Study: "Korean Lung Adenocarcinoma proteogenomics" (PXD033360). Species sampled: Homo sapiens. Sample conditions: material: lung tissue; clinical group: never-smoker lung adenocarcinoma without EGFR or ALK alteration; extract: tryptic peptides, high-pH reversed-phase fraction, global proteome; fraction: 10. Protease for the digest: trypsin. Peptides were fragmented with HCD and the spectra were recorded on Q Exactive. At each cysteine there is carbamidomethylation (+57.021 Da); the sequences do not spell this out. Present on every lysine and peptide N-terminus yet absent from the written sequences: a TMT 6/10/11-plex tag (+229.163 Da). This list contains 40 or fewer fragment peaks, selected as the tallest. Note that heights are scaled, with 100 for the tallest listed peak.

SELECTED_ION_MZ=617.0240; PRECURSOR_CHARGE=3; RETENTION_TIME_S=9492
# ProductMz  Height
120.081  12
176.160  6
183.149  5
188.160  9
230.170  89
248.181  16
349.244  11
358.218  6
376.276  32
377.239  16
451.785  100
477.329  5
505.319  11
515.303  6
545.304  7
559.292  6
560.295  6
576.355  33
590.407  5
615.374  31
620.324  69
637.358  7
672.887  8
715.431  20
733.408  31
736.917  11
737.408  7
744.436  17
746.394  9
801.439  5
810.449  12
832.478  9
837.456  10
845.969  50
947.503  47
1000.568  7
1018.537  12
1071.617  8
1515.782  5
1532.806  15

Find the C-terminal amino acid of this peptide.
K, that is, lysine.

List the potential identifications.
FQDLVDAVRAEK (prob. 0.99)

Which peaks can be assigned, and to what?
376.276 is y1+ | 505.319 is y2+ | 576.355 is y3+ | 451.785 is y6++ | 615.374 is y9++ | 736.917 is y11++ | 377.239 is b1+ | 620.324 is b3+ | 733.408 is b4+ | 832.478 is b5+ | 947.503 is b6+ | 1018.537 is b7+ | 637.358 is b9++ | 715.431 is y4-NH3+ | 358.218 is y4-NH3++ | 1000.568 is y7-NH3+ | 349.244 is a1+ | 120.081 is F immonium | 230.170 is whole tag

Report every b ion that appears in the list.
b1, b3, b4, b5, b6, b7 and b9.

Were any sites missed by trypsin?
It contains 1, located after R9.

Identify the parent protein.
Thrombospondin-1 (THBS1, P07996), residues 75 to 86.

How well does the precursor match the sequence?
That is an error of -0.5 ppm, since the calculated m/z is 617.0243.